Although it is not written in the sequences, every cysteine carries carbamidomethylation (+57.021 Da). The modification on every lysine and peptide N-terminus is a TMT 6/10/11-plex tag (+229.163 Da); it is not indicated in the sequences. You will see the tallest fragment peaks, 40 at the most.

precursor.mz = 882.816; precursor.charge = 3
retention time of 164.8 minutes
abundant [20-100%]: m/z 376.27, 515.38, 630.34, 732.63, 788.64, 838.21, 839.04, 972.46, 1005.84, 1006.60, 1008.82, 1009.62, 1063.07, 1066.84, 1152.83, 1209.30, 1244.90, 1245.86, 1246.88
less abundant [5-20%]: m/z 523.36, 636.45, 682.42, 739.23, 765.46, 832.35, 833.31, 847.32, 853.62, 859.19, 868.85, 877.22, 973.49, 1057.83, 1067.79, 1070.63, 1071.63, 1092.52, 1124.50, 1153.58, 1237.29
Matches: {"LGDDNIDVVLSAISAFEIFK with a sodium ion in place of a proton (+21.982 Da) (unlocalised)": "90%"}
Precursor neutral mass: 2645.426 Da
Annotation: 1066.84 y17 2+; 838.21 y13 2+; 972.46 b7; 1152.83 y19 2+; 515.38 b3; 630.34 b4; 788.64 y12 2+; 376.27 y1; 1071.63 b8; 636.45 y3; 973.49 b7 isotope; 1092.52 y7; 739.23 y11 2+; 1124.50 y18 2+; 1057.83 y17-H2O 2+; 877.22 prec-H2O 3+; 523.36 y2; 682.42 y10 2+

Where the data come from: Organism: Homo sapiens. The digest was prepared with trypsin. The fragmentation method was CID, and the measurements were made on Orbitrap Fusion Lumos. Low-resolution MS/MS; allow 0.5 m/z on fragment masses.